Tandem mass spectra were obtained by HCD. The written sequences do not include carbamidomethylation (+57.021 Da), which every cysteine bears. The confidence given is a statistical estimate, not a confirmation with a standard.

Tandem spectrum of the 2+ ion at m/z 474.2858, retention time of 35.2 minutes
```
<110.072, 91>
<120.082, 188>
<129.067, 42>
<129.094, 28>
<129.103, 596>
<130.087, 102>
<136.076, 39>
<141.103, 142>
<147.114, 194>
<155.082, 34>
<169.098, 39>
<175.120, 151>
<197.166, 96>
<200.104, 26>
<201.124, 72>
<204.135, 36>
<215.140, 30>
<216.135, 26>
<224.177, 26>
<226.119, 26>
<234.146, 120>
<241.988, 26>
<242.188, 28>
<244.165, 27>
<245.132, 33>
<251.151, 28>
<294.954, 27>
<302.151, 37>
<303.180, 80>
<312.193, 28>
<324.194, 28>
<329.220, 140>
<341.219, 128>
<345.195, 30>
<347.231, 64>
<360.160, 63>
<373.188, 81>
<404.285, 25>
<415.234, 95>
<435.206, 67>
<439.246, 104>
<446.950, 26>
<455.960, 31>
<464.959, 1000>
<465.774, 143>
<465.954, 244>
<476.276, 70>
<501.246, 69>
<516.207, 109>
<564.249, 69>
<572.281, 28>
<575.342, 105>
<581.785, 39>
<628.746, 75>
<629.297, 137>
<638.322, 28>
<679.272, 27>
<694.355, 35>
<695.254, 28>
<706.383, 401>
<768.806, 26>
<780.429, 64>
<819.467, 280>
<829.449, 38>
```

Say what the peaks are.
129.103 -> y(1)-H2O; 130.087 -> y(1)-NH3; 147.114 -> y(1); 216.135 -> y(2)-H2O; 224.177 -> b(2)-H2O; 234.146 -> y(2); 242.188 -> b(2); 329.220 -> y(3)-H2O; 347.231 -> y(3); 360.160 -> MVE internal; 465.774 -> precursor-NH3²⁺; 476.276 -> y(4); 575.342 -> y(5); 706.383 -> y(6); 819.467 -> y(7)

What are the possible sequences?
KLMVELSK, confident

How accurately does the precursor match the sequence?
Theoretical m/z 474.2833; mass error +5.2 ppm.

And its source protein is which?
T-complex protein 1 subunit epsilon (CCT5, P48643), residues 89 to 96.

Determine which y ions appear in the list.
y1, y2, y3, y4, y5, y6 and y7.